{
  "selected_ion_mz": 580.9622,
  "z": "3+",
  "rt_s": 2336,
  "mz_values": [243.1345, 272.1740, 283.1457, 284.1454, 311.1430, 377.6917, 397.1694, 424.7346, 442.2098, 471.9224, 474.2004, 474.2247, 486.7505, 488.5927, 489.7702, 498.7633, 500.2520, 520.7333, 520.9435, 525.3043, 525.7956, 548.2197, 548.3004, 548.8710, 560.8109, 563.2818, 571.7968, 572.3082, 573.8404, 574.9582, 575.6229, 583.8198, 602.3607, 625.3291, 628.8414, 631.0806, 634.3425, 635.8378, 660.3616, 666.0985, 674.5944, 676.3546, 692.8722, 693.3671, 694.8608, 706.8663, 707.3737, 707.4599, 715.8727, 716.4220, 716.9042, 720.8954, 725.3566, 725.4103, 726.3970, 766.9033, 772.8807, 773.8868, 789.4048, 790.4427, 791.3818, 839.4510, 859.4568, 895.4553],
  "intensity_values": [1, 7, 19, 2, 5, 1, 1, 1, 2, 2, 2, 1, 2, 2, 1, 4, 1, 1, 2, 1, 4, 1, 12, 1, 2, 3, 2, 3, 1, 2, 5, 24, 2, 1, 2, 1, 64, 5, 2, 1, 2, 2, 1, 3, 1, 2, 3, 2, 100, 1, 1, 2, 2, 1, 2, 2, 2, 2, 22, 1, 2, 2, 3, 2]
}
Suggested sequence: YFYTAVS(+27.99)RPGLGEPR (confidence 80%) / another sequence or form (confidence 20%)
Measured neutral mass: 1739.865 Da
Peak labels: y2 at 272.1740, a2 at 283.1457, b2 at 311.1430, b3 at 474.2004, y9^2+ at 498.7633, y10^2+ at 548.3004, parent-18^3+ at 574.9582, y11^2+ at 583.8198, y12-18^2+ at 625.3291, y12^2+ at 634.3425, y13-18^2+ at 706.8663, y7-18 at 707.3737, y13^2+ at 715.8727, y14^2+ at 789.4048

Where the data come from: Taxon: Bos taurus. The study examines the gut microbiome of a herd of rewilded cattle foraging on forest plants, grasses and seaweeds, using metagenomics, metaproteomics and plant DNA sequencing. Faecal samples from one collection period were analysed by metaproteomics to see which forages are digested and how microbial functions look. Sample conditions: material: feces; setting: rewilded free-ranging herd, forest and coastal foraging; extract: microbial cell protein, in-gel tryptic digest. Cleaved with trypsin. MS/MS acquired on timsTOF Pro.